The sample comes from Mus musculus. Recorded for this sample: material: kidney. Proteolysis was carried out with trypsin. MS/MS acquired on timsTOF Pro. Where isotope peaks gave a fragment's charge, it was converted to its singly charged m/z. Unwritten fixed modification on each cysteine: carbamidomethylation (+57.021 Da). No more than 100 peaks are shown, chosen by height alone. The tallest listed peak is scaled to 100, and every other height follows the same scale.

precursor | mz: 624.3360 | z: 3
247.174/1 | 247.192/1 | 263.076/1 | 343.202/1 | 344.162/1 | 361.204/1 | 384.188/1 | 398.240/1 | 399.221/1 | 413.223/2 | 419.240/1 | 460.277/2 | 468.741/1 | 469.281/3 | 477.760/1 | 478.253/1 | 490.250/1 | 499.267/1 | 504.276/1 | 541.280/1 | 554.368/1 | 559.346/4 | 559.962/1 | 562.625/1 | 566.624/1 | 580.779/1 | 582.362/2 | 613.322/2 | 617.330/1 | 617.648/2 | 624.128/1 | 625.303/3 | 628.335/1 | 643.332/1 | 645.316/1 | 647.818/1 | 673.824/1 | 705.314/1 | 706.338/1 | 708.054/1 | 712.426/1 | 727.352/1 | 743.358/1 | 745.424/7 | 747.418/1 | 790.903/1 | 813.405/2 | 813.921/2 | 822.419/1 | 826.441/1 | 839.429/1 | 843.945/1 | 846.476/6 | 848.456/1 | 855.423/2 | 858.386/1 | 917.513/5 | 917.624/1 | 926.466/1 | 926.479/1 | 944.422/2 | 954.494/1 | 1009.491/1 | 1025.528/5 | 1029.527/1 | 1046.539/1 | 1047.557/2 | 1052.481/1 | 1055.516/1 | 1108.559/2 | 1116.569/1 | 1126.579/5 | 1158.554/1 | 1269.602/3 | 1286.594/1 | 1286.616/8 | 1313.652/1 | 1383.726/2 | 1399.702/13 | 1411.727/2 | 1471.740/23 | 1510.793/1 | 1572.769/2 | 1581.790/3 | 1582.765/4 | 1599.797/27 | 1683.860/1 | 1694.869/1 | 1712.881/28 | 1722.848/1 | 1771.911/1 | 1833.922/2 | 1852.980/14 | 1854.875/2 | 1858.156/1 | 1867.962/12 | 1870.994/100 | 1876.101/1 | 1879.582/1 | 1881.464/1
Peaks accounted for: 343.202 b3, 361.204 y3, 413.223 b8^2+, 460.277 y4, 468.741 b9-H2O^2+, 559.346 y5, 647.818 b12-H2O^2+, 745.424 y6, 813.405 b15^2+, 822.419 y15^2+, 846.476 y7, 917.513 y8, 954.494 b9, 1025.528 b10, 1029.527 y9-NH3, 1046.539 y9, 1108.559 b11-H2O, 1126.579 b11, 1383.726 a13, 1411.727 b13, 1510.793 b14, 1771.911 y16, 1870.994 prec
Peptide: VKDGPGGK(+86.04)EATWVVDVK (35%)
Measured neutral mass: 1869.986 Da